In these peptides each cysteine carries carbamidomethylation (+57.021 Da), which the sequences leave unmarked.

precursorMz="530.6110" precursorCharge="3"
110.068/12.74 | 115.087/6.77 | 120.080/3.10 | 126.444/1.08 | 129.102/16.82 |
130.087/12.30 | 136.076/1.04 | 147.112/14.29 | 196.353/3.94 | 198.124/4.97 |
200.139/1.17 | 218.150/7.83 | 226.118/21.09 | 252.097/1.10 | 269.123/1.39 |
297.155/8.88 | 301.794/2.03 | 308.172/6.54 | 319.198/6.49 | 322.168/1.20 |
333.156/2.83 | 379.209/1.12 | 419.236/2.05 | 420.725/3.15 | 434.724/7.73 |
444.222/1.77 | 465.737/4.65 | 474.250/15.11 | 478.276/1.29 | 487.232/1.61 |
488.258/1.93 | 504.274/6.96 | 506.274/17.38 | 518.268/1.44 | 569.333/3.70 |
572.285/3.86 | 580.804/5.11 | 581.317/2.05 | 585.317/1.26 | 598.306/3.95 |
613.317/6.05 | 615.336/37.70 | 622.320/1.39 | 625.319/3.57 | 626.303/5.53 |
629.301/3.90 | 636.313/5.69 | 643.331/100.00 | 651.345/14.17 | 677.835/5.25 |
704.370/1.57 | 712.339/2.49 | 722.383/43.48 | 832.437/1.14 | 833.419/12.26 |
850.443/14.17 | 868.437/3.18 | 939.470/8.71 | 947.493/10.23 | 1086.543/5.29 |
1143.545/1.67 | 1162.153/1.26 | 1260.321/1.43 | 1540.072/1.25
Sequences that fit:
#1 RVYSHPQAFGQTAK 0.99
Formula: C71H108N22O20 | Calculated mass: 1588.8110 Da | Error: +0.1 ppm | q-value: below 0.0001 | Protein's organism: Sordaria macrospora | Order taken from the database: R1-Y3
Peak assignments:
120.080  b(2)-NH3(2+)
129.102  y(1)-H2O
130.087  y(1)-NH3
136.076  imm. Y
147.112  y(1)
198.124  int(PQ-CO)
200.139  y(2)-H2O
218.150  y(2)
226.118  int(PQ)
297.155  int(PQA)
319.198  y(3)
322.168  b(5)(2+)
333.156  int(FGQ)
419.236  b(3)
434.724  b(7)(2+)
444.222  int(PQAF)
465.737  y(9)-NH3(2+)
474.250  y(9)(2+)
478.276  a(4)
487.232  int(VYSH)
488.258  b(4)-H2O
504.274  y(5)
506.274  b(4)
572.285  b(10)(2+)
615.336  a(5)
625.319  b(5)-H2O
626.303  b(5)-NH3
629.301  int(PQAFGQ)
636.313  b(11)(2+)
643.331  b(5)
651.345  y(6)
677.835  b(12)-H2O(2+)
704.370  y(7)-H2O
722.383  y(7)
832.437  y(8)-H2O
833.419  y(8)-NH3
850.443  y(8)
868.437  b(7)
939.470  b(8)
947.493  y(9)
1086.543  b(9)

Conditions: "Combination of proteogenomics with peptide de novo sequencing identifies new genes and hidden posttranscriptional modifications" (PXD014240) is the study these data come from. The sample was obtained from Sordaria macrospora. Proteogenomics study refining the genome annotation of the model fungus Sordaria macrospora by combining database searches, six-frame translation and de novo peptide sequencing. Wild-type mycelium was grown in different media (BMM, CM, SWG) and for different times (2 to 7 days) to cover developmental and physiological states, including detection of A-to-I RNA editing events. The sample: strain: R19027 (wild type); genotype: wild type; genome: PRJNA391581; material: mycelium; time: 7 days; medium: BMM liquid medium; method: trypsin digestion, pH 8. The protease used was trypsin.